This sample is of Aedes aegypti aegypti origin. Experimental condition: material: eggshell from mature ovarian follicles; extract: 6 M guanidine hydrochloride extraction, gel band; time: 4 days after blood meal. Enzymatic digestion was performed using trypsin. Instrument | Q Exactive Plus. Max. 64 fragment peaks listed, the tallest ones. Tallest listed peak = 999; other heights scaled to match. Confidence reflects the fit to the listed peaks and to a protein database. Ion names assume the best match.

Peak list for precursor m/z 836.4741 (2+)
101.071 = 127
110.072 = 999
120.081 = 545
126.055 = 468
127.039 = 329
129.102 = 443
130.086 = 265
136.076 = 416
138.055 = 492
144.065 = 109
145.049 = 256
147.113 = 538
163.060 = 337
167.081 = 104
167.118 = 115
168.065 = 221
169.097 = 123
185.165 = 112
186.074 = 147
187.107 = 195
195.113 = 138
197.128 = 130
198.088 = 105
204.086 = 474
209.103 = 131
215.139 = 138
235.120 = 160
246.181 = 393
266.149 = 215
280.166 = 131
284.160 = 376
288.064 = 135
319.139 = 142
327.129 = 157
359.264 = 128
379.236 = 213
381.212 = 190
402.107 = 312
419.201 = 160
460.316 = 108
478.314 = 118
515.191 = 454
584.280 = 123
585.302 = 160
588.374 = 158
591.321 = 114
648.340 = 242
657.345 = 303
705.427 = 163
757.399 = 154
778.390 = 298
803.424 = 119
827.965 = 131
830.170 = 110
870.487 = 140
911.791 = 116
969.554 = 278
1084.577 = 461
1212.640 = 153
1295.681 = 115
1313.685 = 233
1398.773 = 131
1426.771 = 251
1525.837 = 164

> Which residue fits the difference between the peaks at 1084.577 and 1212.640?
Difference 128.063, in line with glutamine (Q) (residue mass 128.059).

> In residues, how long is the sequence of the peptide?
Residues: 14.

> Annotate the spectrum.
y1 +K	147.113
y2 +V	246.181
y3 +L	359.264
y4 +T	460.316
y5 +Q	588.374
y12²⁺	705.427
b3 +FDR	419.201
b6 +PLQ	757.399
b7 +L	870.487
b8 +V	969.554
b9 +D	1084.577
b10 +Q	1212.640
b11 +T	1313.685
b11²⁺	657.345
b12 +L	1426.771
b13 +V	1525.837
y1-H2O	129.102
y1-NH3	130.086
b11-H2O	1295.681
b11-H2O²⁺	648.340
a12	1398.773
prec-NH3²⁺	827.965
imm(Q)	101.071
imm(F)	120.081

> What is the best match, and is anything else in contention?
FDRPLQLVDQTLVK [99%]

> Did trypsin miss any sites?
No missed sites.

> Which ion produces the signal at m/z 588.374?
The m/z 588.374 peak is y5, meaning the last 5 residues (QTLVK), charge 1+.

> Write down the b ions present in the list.
b3, b6, b7, b8, b9, b10, b11, b12 and b13.

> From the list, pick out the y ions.
y1, y2, y3, y4, y5 and y12.